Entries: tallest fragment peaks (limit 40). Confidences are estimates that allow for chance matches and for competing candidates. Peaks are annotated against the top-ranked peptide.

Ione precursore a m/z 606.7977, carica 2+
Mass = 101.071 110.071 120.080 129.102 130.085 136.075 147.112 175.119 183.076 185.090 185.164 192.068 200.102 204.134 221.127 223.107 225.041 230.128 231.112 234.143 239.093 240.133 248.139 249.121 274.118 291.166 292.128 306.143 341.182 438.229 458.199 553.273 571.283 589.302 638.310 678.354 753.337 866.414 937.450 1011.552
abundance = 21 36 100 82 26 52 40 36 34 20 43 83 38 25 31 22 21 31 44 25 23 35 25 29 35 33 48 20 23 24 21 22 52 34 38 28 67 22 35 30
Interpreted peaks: 147.11 (y1); 204.13 (y2); 291.17 (y3); 438.23 (y4); 638.31 (y6); 753.34 (y7); 866.41 (y8); 937.45 (y9); 129.10 (y1-H2O); 130.09 (y1-NH3); 101.07 (a1); 248.14 (a2); 274.12 (internal FSG-H2O); 292.13 (internal FSG); 120.08 (imm F)
Top candidate: QFALDAEFSGK (99%)
Mods: none | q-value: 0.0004

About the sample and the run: Digest: trypsin. Acquisition instrument: Q Exactive HF.